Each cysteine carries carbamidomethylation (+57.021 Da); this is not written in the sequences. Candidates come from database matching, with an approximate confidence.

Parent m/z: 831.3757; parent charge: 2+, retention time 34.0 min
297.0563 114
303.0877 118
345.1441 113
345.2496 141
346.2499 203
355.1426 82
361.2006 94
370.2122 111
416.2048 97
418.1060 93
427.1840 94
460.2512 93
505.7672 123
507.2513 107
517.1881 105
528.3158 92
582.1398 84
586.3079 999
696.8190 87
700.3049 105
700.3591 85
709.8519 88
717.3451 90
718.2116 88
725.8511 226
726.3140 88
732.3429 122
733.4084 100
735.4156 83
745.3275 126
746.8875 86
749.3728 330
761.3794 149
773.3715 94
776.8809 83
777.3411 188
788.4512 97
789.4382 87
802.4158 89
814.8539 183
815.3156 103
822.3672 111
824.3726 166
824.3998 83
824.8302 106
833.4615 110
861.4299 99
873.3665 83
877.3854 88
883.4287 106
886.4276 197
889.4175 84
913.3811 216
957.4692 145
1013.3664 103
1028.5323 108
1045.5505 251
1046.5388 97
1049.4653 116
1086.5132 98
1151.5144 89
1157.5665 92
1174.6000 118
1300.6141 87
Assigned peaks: [(361.20, "y(2)"), (586.31, "y(4)"), (749.37, "y(5)"), (886.43, "y(6)"), (957.47, "y(7)"), (1086.51, "y(8)"), (913.38, "b(9)"), (732.34, "y(5)-17"), (822.37, "precursor-18(2+)")]
Best candidate: GGGFEQEAHYPQWR
Confidence: 90%
PTMs: none
Chemical formula: C75H100N22O22
Calculated mass: 1660.7383 Da
Mass error: -0.8 ppm
Bonds covered: 6 of 13
Source protein: Myotubularin-related protein 9 (MTMR9, Q96QG7)
Organism: Homo sapiens
Measured neutral mass: 1660.737 Da
Residues whose order the peaks leave open: G1-Q6, P11-Q12, W13-R14

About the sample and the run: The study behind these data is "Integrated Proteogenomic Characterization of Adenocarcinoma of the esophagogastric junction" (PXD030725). The biological source of the sample is Homo sapiens. Recorded for this sample: material: esophagogastric junction tissue. Digestion: trypsin. The spectra were recorded on autoflex.